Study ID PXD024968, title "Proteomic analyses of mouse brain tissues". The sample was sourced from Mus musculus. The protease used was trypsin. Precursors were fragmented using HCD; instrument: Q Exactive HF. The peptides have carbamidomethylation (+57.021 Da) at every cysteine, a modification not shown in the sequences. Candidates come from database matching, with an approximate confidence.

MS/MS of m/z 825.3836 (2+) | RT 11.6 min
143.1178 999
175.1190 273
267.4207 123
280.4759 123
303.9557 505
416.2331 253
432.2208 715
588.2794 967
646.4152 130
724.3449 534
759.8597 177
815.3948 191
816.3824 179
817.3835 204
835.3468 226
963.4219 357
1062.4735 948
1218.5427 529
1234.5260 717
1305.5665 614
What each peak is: 175.12 [y1 +R], 432.22 [y3 +QE], 835.35 [y8], 963.42 [y9 +Q], 1062.47 [y10 +V], 1234.53 [y12 +GD], 1305.57 [y13 +A], 724.34 [y14²⁺ +K[Methyl]], 759.86 [y15²⁺ +A], 416.23 [b4], 588.28 [b6 +GD], 815.39 [b8 +VQ], 1218.54 [b13], 816.38 [p-H2O²⁺]
Peptide: MAK[Methyl]AGDVQSGGSDQER
Conf.: high
PTMs: methylation on K3
Molecular formula: C64H108N22O27S
Precursor mass error: +3.1 ppm
Bond coverage: 9 of 15
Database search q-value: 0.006
From protein: Ryanodine receptor 1 (Ryr1, E9PZQ0)
Location: 3479-3494
Organism: Mus musculus
Order taken from the database: G5-D6, S9-D13, Q14-E15